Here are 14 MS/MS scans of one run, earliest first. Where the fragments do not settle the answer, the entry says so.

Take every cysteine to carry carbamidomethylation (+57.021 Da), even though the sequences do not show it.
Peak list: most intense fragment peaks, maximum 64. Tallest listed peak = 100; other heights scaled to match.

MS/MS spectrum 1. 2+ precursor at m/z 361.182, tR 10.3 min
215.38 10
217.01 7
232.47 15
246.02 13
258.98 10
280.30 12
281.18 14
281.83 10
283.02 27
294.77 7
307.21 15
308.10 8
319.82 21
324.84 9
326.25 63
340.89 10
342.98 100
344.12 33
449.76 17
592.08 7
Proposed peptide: unassigned

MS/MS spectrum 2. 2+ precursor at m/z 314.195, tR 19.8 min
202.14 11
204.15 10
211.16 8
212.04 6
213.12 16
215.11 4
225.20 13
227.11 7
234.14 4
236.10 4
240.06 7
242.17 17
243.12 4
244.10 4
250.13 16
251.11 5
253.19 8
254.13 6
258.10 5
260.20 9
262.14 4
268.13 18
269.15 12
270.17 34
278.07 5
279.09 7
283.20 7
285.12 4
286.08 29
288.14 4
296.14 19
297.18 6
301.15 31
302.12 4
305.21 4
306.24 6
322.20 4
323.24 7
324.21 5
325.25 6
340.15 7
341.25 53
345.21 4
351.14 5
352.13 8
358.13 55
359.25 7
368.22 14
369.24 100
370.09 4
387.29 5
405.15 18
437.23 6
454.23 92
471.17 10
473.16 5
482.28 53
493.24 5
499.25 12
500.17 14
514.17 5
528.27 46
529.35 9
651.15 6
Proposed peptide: VGIGPGK (85%)
Bonds covered: 5 of 6 | Protein's organism: Bacillus subtilis
Peaks accounted for:
mz,ion
454.23,y_5-NH3
358.13,y_4
528.27,y_6
270.17,b_3
301.15,y_3
242.17,a_3
471.17,y_5
204.15,y_2
529.35,y_6 isotope
359.25,y_4 isotope

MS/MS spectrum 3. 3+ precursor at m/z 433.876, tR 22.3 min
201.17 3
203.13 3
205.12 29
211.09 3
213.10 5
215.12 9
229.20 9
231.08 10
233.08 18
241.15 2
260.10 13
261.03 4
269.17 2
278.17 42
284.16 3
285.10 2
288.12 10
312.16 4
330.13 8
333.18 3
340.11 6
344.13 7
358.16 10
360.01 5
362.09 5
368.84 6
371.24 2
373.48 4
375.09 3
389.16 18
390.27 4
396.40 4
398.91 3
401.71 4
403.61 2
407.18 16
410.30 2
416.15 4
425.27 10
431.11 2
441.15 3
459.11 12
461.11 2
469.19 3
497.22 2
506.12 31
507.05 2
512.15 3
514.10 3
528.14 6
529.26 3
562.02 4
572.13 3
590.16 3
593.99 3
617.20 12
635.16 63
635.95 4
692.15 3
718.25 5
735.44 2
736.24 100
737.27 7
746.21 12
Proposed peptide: unidentified

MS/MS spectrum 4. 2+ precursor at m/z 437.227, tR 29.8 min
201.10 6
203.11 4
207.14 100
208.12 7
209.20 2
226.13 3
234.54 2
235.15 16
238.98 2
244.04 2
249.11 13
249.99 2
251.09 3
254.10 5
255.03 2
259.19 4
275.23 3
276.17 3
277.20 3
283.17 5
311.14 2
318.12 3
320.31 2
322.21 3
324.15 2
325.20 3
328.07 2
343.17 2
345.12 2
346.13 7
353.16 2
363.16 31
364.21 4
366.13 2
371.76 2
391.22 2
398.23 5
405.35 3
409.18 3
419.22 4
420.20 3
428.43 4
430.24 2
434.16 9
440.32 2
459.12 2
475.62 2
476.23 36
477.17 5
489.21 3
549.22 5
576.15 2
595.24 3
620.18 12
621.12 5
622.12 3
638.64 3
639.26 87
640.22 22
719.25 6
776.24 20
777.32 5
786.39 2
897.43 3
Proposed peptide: SFYISTR (85%)
Bonds covered: 4 of 6 | Protein's organism: Bacillus subtilis
Peaks accounted for:
mz,ion
207.14,a_2
639.26,y_5
476.23,y_4
363.16,y_3
640.22,y_5 isotope
235.15,b_2
346.13,y_3-NH3
477.17,y_4 isotope
398.23,b_3
364.21,y_3 isotope
259.19,y_2-NH3
276.17,y_2

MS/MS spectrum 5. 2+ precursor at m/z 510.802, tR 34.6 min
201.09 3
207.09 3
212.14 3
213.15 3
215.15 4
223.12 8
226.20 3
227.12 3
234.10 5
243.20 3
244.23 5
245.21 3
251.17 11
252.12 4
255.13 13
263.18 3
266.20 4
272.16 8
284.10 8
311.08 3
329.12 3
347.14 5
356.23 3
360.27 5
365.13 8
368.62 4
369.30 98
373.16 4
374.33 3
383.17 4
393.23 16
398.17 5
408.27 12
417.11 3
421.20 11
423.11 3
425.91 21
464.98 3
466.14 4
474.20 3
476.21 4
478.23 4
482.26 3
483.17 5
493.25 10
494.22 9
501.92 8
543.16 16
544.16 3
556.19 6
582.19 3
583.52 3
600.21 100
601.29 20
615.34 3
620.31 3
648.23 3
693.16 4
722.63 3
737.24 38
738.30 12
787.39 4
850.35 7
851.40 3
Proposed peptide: no peptide assigned

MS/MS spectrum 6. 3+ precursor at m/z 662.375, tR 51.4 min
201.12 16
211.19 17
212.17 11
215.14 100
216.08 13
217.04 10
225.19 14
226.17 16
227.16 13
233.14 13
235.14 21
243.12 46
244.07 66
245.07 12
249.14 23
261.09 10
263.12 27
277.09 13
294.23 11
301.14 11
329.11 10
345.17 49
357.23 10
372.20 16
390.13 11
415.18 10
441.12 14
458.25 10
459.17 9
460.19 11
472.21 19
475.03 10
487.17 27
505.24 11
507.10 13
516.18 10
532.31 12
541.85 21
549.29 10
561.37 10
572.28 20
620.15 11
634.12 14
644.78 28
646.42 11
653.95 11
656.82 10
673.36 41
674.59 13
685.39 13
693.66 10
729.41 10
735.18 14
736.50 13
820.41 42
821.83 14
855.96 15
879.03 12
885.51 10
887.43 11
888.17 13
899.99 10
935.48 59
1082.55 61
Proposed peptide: no reliable match

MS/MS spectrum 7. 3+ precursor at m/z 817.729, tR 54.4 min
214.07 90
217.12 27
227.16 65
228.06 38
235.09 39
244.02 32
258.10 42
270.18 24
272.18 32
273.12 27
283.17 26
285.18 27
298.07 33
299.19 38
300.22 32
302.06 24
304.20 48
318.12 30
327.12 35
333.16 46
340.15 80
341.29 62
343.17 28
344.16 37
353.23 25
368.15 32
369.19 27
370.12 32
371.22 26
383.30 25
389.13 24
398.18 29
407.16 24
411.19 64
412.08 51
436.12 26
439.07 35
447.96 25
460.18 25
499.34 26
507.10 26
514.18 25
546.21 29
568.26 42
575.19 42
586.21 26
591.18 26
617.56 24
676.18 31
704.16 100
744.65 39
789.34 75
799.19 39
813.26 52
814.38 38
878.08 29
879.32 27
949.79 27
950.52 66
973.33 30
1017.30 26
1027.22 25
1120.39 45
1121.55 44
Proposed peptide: GGVLAEGIVSGEYVFCPMHDWK (45%); GGVLAEGIVSGQYVFCPMHDWK isolated at M+1 (35%)
Another sequence also explains some of the peaks.
Peaks accounted for, assuming the first:
mz,ion
214.07,b_3
813.26,y_6
333.16,y_2
1120.39,y_8
327.12,b_4
973.33,y_7
878.08,y_14^2
398.18,b_5
1027.22,y_17^2
447.96,y_3
407.16,y_6^2

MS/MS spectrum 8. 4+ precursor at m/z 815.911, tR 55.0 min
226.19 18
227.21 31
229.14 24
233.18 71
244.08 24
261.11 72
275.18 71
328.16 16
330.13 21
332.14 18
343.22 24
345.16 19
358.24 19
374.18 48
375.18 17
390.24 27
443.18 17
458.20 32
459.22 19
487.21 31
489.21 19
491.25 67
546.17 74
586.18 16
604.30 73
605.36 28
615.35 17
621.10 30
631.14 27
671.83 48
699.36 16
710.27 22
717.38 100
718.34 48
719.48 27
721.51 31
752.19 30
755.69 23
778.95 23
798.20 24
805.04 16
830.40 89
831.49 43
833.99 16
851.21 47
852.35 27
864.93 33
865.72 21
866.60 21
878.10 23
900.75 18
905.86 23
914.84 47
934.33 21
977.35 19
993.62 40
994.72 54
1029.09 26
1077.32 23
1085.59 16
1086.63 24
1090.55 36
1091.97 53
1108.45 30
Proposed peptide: no peptide assigned

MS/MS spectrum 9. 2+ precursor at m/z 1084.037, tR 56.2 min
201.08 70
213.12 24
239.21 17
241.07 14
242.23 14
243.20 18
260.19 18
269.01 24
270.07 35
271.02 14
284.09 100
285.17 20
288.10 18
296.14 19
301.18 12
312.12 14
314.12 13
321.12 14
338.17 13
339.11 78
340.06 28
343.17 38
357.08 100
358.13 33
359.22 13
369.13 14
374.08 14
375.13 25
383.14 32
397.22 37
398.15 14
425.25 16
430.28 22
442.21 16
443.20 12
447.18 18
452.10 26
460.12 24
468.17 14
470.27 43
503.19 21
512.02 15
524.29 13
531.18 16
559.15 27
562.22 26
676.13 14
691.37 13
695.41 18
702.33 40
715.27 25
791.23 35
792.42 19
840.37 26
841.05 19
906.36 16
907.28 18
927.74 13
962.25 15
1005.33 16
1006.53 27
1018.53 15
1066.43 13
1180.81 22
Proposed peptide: SLSSIPAYDDIVDTMGQNLK (95%)
Bonds covered: 10 of 19 | Protein's organism: Bacillus subtilis
Peaks accounted for:
mz,ion
357.08,b_4-H2O
201.08,b_2
470.27,b_5-H2O
791.23,y_7
270.07,b_3-H2O
358.13,b_4-H2O isotope
559.15,y_5
840.37,y_15^2
375.13,b_4
460.12,a_5
792.42,y_7 isotope
288.10,b_3
260.19,y_2
1005.33,y_9
906.36,y_8
374.08,y_3

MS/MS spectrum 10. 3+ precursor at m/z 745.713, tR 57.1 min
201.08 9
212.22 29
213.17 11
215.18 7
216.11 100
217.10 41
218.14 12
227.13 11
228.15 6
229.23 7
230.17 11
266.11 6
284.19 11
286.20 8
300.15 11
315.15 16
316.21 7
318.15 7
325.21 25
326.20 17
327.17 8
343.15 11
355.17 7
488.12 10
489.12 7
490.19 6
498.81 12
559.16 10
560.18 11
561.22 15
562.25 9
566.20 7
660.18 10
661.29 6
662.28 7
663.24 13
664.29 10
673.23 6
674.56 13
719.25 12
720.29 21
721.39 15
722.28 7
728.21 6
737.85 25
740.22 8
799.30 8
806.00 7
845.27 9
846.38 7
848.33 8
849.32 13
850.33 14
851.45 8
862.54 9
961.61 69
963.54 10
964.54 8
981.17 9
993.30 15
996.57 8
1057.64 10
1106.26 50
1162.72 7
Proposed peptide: unidentified

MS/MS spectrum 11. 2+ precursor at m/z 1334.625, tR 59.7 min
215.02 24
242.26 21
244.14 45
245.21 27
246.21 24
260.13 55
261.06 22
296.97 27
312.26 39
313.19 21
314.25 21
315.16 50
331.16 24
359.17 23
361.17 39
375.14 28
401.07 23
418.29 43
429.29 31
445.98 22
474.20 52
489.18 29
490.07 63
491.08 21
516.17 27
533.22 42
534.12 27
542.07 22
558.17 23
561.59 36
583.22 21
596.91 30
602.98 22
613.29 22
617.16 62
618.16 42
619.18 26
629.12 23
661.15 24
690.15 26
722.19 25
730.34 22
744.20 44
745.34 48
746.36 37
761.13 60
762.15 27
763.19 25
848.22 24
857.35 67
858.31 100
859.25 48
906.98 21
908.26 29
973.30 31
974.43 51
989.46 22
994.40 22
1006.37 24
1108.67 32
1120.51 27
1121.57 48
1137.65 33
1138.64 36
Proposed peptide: DMNEAEAYSYFPLYDIQAQSALK isolated at M+1 (80%); EMTEAEAYSYFPLYDIQAQSALK (5%)
Another sequence also explains some of the peaks.
Peaks accounted for, assuming the first:
mz,ion
858.31,y_8
490.07,b_4
617.16,y_6
761.13,b_7
260.13,y_2
859.25,y_8 isotope
745.34,y_7
744.20,b_7-NH3
418.29,y_4
361.17,b_3
973.30,y_9
762.15,b_7 isotope
690.15,b_6
331.16,y_3
401.07,y_4-NH3
989.46,y_17^2
994.40,b_9-NH3
491.08,b_4 isotope

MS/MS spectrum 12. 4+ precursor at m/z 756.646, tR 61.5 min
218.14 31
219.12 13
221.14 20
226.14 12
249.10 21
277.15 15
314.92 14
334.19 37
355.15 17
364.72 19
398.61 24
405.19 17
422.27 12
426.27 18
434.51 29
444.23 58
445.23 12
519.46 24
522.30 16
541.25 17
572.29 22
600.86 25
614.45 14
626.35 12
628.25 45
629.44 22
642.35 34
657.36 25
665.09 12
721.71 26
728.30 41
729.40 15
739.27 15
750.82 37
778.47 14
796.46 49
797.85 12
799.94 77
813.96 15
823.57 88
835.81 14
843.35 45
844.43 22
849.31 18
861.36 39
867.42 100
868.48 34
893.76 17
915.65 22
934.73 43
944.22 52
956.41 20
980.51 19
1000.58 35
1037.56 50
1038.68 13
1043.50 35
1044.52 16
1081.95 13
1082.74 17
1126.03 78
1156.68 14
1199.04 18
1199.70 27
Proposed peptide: not identified

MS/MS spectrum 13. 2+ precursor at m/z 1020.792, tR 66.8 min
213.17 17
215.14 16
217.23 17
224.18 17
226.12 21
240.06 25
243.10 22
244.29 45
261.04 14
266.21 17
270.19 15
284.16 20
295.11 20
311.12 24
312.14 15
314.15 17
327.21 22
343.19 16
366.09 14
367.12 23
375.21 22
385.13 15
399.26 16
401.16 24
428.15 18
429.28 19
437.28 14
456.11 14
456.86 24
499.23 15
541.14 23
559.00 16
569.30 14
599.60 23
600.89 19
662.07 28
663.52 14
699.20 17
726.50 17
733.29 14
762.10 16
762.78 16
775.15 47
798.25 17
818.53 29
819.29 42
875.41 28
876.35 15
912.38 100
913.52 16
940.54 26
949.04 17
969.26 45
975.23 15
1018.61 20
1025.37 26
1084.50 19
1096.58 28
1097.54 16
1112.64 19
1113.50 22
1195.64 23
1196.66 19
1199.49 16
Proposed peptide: unidentified

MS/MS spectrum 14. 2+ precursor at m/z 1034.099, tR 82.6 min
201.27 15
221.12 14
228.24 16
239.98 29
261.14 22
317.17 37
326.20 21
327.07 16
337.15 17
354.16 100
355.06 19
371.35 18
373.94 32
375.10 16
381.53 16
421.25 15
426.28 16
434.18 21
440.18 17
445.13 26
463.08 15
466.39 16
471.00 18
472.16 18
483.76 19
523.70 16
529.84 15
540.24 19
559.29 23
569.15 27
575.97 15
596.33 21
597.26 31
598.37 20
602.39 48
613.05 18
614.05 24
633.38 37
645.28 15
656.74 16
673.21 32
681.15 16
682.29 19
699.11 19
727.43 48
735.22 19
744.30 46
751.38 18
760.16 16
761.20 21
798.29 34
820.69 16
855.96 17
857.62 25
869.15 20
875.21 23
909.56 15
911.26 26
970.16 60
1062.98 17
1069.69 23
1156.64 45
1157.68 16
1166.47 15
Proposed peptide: KVVFVPGALPGEEVVVQATK (40%)
Peaks accounted for:
mz,ion
970.16,y_19^2
727.43,b_7
744.30,y_7
1156.64,y_11
798.29,b_8
911.26,b_9
228.24,b_2
1157.68,y_11 isotope
645.28,y_6

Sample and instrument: The sample was sourced from Bacillus subtilis subsp. subtilis NCIB 3610 = ATCC 6051 = DSM 10. Sample conditions: strain: NCIB 3610; material: pellicle biofilm cells; time: 28 h. The proteins were cleaved with trypsin. Note that fragmentation was by HCD. Fragment tolerance: 0.5 m/z.